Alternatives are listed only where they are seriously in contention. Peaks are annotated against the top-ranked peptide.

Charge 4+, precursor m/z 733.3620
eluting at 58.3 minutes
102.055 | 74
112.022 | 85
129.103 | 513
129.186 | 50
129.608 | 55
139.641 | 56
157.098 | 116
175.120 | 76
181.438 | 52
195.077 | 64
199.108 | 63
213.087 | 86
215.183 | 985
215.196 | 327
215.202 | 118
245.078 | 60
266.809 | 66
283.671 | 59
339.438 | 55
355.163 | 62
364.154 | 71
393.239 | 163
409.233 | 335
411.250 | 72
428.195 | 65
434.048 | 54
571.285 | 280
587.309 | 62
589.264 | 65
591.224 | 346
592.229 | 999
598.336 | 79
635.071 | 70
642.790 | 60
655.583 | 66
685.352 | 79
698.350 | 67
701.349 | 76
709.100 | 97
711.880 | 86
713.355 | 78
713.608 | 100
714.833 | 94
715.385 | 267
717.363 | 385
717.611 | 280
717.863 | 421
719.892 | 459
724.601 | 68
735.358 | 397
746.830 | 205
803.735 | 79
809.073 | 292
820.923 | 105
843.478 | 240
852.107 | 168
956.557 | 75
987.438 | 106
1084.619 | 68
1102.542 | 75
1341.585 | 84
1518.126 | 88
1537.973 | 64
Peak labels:
- a1, 102.06
- y1, 175.12
- b2-H2O, 213.09
- int(PEQ), 355.16
- b10(2+), 589.26
- y10-NH3(2+), 598.34
- y6-NH3, 698.35
- y6, 715.39
- precursor-CH4SO(4+), 717.36
- precursor-CH4SO(4+) 13C, 717.61
- precursor-CH4SO(4+) 13C2, 717.86
- y12(2+), 719.89
- b13(2+), 746.83
- y21(3+), 809.07
- y14(2+), 820.92
- y7, 843.48
- y8, 956.56
- y9, 1084.62
Rank 1: [Acetyl]-STM[Oxidation]KPSRSDEISDPEQQIKNANQIR
Estimated confidence: 90%
PTMs: acetylation on the N-terminus and oxidation on M3; Chemical formula: C119H200N38O46S; Theoretical neutral mass: 2929.4200 Da; Explained intensity: 32%; Measured neutral mass: 2929.419 Da

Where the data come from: Sample source (organism): Arabidopsis thaliana. Label-free peptidomics compares the endogenous leaf peptidome of wild-type Arabidopsis (Col-0) with a top1top2 thimet oligopeptidase double knockout to find putative TOP substrates in vivo. Three biological replicates per genotype were grown for 6 weeks and leaves harvested. The enzyme used for digestion was trypsin. Instrument: Q Exactive HF-X.